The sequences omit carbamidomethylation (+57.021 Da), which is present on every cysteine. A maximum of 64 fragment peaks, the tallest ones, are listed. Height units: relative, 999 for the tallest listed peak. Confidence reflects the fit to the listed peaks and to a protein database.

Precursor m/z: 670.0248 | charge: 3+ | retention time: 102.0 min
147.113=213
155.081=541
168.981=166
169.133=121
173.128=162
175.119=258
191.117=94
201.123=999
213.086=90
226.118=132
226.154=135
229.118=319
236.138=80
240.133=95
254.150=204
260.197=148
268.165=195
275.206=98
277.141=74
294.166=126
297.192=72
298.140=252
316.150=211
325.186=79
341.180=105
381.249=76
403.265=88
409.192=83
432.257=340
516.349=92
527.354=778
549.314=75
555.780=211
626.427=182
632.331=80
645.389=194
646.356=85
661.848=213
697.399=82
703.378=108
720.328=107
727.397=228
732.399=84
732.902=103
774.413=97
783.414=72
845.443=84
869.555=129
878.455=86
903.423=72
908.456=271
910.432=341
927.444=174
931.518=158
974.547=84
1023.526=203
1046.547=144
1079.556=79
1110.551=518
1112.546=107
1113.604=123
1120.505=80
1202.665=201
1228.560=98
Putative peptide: GPVATEPDKDQ(deam)GSVVPGLLK
Confidence: 0.95
Lower-ranked matches: none found
Modified residues: deamidation on Q11
Precursor error: +0.1 ppm
Backbone bonds with an ion: 9 of 19
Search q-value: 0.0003
Annotation: 147.11 y1; 260.20 y2; 527.35 y5; 626.43 y6; 1113.60 y11; 727.40 y14++; 155.08 b2; 254.15 b3; 325.19 b4; 236.14 b3-H2O; 226.15 a3; 297.19 a4; 268.17 int. PVA; 341.18 int. PDK; 381.25 int. PGLL

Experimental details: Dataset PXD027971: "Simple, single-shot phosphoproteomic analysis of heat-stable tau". Organisms in this study: Macaca mulatta and Rattus norvegicus. The sample: material: dorsolateral prefrontal cortex; time: 15.5 years of age; age group: young; extract: heat-stable fraction, total lysate (unenriched). Enzyme: trypsin. The data come from Q Exactive.